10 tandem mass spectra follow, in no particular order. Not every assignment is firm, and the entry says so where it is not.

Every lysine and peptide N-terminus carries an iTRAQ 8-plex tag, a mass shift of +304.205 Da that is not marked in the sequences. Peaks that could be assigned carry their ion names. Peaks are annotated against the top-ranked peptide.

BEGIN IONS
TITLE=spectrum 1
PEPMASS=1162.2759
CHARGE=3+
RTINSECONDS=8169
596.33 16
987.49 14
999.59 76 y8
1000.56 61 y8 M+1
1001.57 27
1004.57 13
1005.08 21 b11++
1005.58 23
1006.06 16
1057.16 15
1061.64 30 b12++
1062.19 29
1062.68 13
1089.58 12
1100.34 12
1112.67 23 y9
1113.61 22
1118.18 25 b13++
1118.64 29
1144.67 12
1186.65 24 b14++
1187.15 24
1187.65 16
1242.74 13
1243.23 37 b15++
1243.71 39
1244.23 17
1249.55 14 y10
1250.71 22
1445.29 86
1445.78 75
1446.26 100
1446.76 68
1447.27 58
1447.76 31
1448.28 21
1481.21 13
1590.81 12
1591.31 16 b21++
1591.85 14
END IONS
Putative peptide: FNKEQ[+0.9840]QNAFYEILHLPNLNEEQR isolated at M+1
Confidence: very weak, 30%
Other possibilities: FN[+0.9840]KEQQNAFYEILHLPNLNEEQR isolated at M+1, very weak, 5%; something else, moderate, 65%

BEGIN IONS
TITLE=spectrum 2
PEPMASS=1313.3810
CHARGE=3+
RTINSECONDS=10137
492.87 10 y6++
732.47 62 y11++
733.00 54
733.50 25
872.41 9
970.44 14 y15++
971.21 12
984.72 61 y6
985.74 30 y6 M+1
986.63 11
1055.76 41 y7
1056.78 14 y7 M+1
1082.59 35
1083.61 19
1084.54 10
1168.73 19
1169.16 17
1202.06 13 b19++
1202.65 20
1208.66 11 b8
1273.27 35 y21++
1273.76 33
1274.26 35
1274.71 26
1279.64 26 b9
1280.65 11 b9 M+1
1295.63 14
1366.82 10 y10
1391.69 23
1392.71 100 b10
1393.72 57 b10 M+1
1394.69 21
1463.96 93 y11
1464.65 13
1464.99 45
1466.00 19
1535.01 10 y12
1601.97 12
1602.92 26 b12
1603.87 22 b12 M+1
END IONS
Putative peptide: TEADTEQ[+0.9840]QALPLPDLAEQFAPPDVAPPLLIK isolated at M+1
Confidence: weak, 60%
Other possibilities: TEADTEQQ[+0.9840]ALPLPDLAEQ[+0.9840]FAPPDVAPPLLIK, very weak, 10%; TEADTEQ[+0.9840]QALPLPDLAEQ[+0.9840]FAPPDVAPPLLIK, very weak, 5%; TEADTEQQALPLPDLAEQ[+0.9840]FAPPDVAPPLLIK isolated at M+1, very weak, 5%; something else, very weak, 20%
Species: Mus musculus

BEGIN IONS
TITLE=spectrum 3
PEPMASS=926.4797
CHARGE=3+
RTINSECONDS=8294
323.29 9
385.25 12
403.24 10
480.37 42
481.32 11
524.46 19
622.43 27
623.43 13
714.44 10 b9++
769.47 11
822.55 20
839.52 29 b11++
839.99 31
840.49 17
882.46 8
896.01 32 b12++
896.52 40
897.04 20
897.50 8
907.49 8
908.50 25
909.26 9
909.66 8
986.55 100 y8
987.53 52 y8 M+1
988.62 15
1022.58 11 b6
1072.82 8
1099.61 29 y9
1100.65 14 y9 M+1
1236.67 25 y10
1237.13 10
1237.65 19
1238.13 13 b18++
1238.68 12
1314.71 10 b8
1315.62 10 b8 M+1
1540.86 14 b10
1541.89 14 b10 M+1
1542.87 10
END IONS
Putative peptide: EQQNAFYEILHLPNLTEEQR isolated at M+1
Confidence: strong, 85%
Other possibilities: something else, very weak, 15%
Formula: C116[13C]7H190N33[15N]O39
Calculated mass: 2775.4135 Da
Species: Staphylococcus aureus

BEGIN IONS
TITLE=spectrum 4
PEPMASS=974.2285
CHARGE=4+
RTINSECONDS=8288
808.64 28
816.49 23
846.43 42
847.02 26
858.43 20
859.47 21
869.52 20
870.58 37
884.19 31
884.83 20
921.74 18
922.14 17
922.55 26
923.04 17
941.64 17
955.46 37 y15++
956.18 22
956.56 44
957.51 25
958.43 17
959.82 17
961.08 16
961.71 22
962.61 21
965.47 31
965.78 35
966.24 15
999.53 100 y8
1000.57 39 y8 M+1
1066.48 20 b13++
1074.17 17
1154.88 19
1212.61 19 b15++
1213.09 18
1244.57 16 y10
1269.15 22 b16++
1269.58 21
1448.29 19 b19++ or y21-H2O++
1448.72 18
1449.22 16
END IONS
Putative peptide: ADNNFN[+0.9840]KEQQN[+0.9840]AFYEILNMPNLNEEQR
Confidence: very weak, 5%
Other possibilities: ADN[+0.9840]NFNKEQQN[+0.9840]AFYEILNMPNLNEEQR, very weak, 5%; ADN[+0.9840]NFN[+0.9840]KEQQNAFYEILNMPNLNEEQR, very weak, 5%; ADNN[+0.9840]FNKEQQN[+0.9840]AFYEILNMPNLNEEQR, very weak, 5%; something else, moderate, 80%
Too few site-determining ions to place the modification firmly.

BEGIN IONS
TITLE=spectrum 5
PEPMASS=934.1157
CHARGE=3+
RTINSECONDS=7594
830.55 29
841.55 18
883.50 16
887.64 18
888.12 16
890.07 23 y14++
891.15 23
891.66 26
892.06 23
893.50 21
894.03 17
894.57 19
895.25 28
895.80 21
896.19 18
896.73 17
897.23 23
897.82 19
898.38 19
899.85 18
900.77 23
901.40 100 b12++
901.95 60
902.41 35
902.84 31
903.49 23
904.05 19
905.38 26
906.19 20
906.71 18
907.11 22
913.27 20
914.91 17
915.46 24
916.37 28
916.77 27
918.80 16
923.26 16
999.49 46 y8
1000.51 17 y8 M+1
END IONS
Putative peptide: EQQNAFYEILNM[+15.9949]PNLNEEQR
Confidence: weak, 60%
Other possibilities: something else, weak, 40%

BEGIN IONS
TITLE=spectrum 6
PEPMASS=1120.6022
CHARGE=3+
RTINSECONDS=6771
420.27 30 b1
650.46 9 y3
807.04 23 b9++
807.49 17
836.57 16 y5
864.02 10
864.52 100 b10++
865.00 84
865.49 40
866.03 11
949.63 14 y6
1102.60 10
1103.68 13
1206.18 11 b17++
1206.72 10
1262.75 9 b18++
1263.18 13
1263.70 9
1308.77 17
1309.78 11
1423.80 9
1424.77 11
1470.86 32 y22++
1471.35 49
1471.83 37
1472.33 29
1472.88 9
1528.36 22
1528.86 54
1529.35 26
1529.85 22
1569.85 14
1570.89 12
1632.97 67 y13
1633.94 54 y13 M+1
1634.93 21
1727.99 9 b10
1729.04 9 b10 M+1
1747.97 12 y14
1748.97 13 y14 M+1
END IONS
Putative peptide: N[+0.9840]GFIQSLKDDPSQSANVLGEAQK
Confidence: moderate, 75%
Other possibilities: NGFIQ[+0.9840]SLKDDPSQSANVLGEAQK, very weak, 10%; something else, very weak, 15%
Too few site-determining ions to place the modification firmly.
Species: Staphylococcus aureus

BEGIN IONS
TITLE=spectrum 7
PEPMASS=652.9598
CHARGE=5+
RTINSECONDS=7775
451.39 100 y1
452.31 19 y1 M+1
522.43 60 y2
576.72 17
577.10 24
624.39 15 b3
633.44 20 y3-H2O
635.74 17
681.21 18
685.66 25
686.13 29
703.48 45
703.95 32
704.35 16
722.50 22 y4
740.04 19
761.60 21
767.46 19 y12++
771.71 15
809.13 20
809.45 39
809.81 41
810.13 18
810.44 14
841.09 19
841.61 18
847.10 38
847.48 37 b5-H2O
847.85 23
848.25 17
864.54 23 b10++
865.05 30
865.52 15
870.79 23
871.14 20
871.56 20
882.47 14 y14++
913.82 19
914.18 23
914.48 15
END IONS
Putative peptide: N[+0.9840]GFIQSLKDDPSQSAN[+0.9840]LLAEAK
Confidence: very weak, 30%
Other possibilities: N[+0.9840]GFIQSLKDDPSQSANLLAEAK isolated at M+1, very weak, 30%; N[+0.9840]GFIQSLKDDPSQ[+0.9840]SANLLAEAK, very weak, 20%; something else, very weak, 20%

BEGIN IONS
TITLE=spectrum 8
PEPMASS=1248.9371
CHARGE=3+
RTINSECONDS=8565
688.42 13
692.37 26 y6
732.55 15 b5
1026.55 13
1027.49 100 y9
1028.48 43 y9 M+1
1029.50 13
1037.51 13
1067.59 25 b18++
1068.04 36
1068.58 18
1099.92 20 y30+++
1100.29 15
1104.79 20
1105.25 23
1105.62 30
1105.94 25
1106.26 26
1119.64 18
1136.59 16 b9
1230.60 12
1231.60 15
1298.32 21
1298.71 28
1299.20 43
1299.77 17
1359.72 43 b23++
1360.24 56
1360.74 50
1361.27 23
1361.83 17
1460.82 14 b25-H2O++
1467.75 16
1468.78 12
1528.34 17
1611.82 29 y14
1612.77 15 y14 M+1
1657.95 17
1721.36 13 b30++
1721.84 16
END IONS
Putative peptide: GSLVALGFSDGQEARPEDIGWLN[+0.9840]GYN[+0.9840]ETTGER
Confidence: weak, 55%
Other possibilities: something else, weak, 45%

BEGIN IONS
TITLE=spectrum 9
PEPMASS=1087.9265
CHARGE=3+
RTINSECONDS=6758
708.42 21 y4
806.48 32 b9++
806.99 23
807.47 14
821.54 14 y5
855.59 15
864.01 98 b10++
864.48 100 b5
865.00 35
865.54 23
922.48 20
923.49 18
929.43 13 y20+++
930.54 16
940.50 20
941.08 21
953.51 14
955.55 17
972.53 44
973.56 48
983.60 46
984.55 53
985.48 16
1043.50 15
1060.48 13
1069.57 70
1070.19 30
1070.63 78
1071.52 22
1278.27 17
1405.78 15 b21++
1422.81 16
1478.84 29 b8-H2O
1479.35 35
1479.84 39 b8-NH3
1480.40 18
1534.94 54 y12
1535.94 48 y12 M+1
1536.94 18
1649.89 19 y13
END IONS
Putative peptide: NGFIQSLKDDPSQSTNVLGEAK isolated at M+1
Confidence: weak, 55%
Other possibilities: N[+0.9840]GFIQSLKDDPSQSTNVLGEAK, very weak, 10%; NGFIQ[+0.9840]SLKDDPSQSTNVLGEAK, very weak, 5%; something else, very weak, 30%

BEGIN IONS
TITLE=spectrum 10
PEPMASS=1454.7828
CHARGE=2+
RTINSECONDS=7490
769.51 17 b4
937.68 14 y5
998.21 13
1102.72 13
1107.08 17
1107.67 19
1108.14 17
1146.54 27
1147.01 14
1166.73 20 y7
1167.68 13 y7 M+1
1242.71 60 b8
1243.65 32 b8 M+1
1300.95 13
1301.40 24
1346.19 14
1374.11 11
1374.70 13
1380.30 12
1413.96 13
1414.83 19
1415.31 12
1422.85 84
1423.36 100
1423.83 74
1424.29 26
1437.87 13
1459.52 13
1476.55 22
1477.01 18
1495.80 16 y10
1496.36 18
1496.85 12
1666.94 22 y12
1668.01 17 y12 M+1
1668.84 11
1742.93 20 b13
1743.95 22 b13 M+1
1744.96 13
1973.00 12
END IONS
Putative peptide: IITHPNFN[+0.9840]GNTLDNDIM[+15.9949]LIK
Confidence: moderate, 75%
Other possibilities: something else, very weak, 25%

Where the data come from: The biological source of the sample is Mus musculus. Sample conditions: strain: Ht22; material: cells; extract: PI3K p85 immunoprecipitate; mixed channels: astrocyte conditioned media x3, cell-free media x3, blocking-peptide negative control. Digested with trypsin. Mass spectrometer Orbitrap Fusion, fragmentation CID. The fragment scans are low resolution (about ±0.5 m/z).